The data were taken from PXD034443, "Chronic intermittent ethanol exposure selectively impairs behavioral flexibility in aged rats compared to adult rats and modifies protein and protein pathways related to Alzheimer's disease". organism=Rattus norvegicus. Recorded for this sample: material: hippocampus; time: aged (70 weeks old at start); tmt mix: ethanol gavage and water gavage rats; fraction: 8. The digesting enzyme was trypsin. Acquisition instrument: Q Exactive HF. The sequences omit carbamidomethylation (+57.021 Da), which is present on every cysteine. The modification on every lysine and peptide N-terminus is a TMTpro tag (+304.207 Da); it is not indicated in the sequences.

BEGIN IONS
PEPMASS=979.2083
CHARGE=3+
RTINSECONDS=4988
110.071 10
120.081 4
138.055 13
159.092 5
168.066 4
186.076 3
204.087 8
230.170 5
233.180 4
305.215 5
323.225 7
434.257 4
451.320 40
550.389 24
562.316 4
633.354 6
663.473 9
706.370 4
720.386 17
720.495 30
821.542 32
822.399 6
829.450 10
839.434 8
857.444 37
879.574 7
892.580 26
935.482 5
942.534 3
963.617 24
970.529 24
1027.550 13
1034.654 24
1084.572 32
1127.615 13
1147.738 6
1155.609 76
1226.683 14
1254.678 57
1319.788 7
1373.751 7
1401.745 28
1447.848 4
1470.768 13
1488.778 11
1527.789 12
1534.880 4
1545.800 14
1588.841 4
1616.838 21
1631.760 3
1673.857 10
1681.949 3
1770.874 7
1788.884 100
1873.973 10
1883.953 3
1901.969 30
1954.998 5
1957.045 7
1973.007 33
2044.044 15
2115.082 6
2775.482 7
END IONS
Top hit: EQASHLGGAVFSGAGN[Deamidated]IAAATGLVK (99%)
Elemental formula: C117[13C]14H213N31[15N]4O40
Calculated monoisotopic mass: 2934.6060 Da
Mass error: -1.0 ppm
Backbone bonds with an ion: 24 of 24
From protein: Beta-synuclein (Sncb, Q63754)
Ions assigned:
immonium H	110.07
immonium F	120.08
intact tag	305.22
b_1	434.26
y_1	451.32
y_2	550.39
b_2	562.32
b_3	633.35
y_3	663.47
b_4	720.39
y_4	720.50
y_5	821.54
a_5	829.45
b_5-H2O	839.43
b_5	857.44
y_6	892.58
a_6	942.53
y_7	963.62
b_6	970.53
b_7	1027.55
y_8	1034.65
b_8	1084.57
a_9	1127.62
y_9	1147.74
b_9	1155.61
a_10	1226.68
b_10	1254.68
y_11	1319.79
a_11	1373.75
b_11	1401.75
y_13	1447.85
b_12-H2O	1470.77
b_12	1488.78
b_13-H2O	1527.79
y_14	1534.88
b_13	1545.80
a_14	1588.84
b_14	1616.84
b_15	1673.86
y_15	1681.95
b_16-H2O	1770.87
b_16	1788.88
a_17	1873.97
b_17-H2O	1883.95
b_17	1901.97
b_18-H2O	1955.00
b_18	1973.01
b_19	2044.04
b_20	2115.08